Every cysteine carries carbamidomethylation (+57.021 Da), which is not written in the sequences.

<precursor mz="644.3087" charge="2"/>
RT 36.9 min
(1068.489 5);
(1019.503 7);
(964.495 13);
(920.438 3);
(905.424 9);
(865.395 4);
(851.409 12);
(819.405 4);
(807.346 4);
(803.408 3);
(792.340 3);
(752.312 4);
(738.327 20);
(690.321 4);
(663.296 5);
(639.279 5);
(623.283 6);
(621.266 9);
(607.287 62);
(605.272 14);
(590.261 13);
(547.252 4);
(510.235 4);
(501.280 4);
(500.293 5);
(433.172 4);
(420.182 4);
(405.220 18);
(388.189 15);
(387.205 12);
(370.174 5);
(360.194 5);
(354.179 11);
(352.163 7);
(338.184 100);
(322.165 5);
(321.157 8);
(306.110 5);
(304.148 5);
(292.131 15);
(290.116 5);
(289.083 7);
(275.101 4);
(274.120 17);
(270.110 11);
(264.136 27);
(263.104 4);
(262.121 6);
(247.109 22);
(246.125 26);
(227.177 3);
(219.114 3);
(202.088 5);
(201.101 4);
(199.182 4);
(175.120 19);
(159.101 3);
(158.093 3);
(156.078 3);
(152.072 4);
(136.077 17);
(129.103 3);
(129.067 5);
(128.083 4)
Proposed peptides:
1. QYLLM[Dioxidation]PGDYR - 0.85
Modifications: dioxidation on M5
Chemical formula: C57H86N14O18S
Precursor error: +4.9 ppm
Explained intensity: 57%
Bonds covered: 6 of 9
Source protein: Gamma-crystallin D (CRYGD, P07320)
Residues: 143-152
Taxon: Homo sapiens
Measured neutral mass: 1286.603 Da
Peak annotations:
(1068.489 5) = n/a;
(1019.503 7) = n/a;
(964.495 13) = n/a;
(920.438 3) = n/a;
(905.424 9) = n/a;
(865.395 4) = y7-H2O;
(851.409 12) = n/a;
(819.405 4) = n/a;
(807.346 4) = n/a;
(803.408 3) = n/a;
(792.340 3) = n/a;
(752.312 4) = y6-H2O;
(738.327 20) = n/a;
(690.321 4) = n/a;
(663.296 5) = n/a;
(639.279 5) = n/a;
(623.283 6) = n/a;
(621.266 9) = n/a;
(607.287 62) = y5;
(605.272 14) = n/a;
(590.261 13) = y5-NH3;
(547.252 4) = n/a;
(510.235 4) = y4;
(501.280 4) = n/a;
(500.293 5) = b4-H2O;
(433.172 4) = int. PGDY;
(420.182 4) = n/a;
(405.220 18) = b3;
(388.189 15) = b3-NH3;
(387.205 12) = b3-H2O;
(370.174 5) = n/a;
(360.194 5) = n/a;
(354.179 11) = n/a;
(352.163 7) = n/a;
(338.184 100) = y2;
(322.165 5) = n/a;
(321.157 8) = y2-NH3;
(306.110 5) = n/a;
(304.148 5) = y5^2+;
(292.131 15) = b2;
(290.116 5) = n/a;
(289.083 7) = n/a;
(275.101 4) = b2-NH3;
(274.120 17) = b2-H2O;
(270.110 11) = int. PGD;
(264.136 27) = a2;
(263.104 4) = n/a;
(262.121 6) = n/a;
(247.109 22) = n/a;
(246.125 26) = n/a;
(227.177 3) = int. LL;
(219.114 3) = n/a;
(202.088 5) = n/a;
(201.101 4) = n/a;
(199.182 4) = int. LL-CO;
(175.120 19) = y1;
(159.101 3) = n/a;
(158.093 3) = y1-NH3;
(156.078 3) = n/a;
(152.072 4) = n/a;
(136.077 17) = immonium Y;
(129.103 3) = n/a;
(129.067 5) = n/a;
(128.083 4) = n/a

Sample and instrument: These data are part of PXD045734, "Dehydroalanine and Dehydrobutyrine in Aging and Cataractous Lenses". The sample derives from Homo sapiens. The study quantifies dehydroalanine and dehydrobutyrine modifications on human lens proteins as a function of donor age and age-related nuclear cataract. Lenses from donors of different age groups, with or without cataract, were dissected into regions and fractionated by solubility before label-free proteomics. Sample conditions: material: lens fiber cells; extract: urea-insoluble fraction. Proteins were proteolysed with trypsin. Instrument: Q Exactive; fragmentation: HCD.